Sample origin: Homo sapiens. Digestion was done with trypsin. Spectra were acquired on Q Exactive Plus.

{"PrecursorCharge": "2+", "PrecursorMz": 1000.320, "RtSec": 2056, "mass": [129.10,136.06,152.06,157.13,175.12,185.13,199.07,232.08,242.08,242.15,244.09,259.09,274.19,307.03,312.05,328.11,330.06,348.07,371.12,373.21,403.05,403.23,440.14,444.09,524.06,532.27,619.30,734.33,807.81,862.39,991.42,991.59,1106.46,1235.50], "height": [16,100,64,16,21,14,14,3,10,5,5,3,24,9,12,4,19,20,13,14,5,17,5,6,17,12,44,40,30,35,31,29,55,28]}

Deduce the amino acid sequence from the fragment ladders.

Converting the precursor at m/z 1000.320 (2+) to neutral mass gives 1998.625 Da.

The y ladder begins at 19.018 (water plus a proton) and is read from the C-terminus:
y1 175.12: +156.10 = R
y2 274.19: +99.07 = V
y3 403.23: +129.04 = E
y4 532.27: +129.04 = E
y5 619.30: +87.03 = S
y6 734.33: +115.03 = D
y7 862.39: +128.06 = Q
y8 991.42: +129.03 = E
y9 1106.46: +115.04 = D
y10 1235.50: +129.04 = E
Remaining mass between the last y ion and MH+: 764.13 = an unread stretch

Putting the steps together: <764.13>EDEQDSEEVR. This is not a full sequence.

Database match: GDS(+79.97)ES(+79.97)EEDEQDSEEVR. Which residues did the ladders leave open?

GDS(+79.97)ES(+79.97)E weighs 764.130, for the gap of 764.13.
Its calculated mass is 1998.625 Da, and the precursor gives 1998.625.

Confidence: secure
Peak labels: y1 +R 175.12, y2 +V 274.19, y3 +E 403.23, y4 +E 532.27, y5 +S 619.30, y6 +D 734.33, y7 +Q 862.39, y8 +E 991.42, y9 +D 1106.46, y10 +E 1235.50, b3-H3PO4 242.08, b4-H3PO4 371.12, internal QD 244.09, internal EE 259.09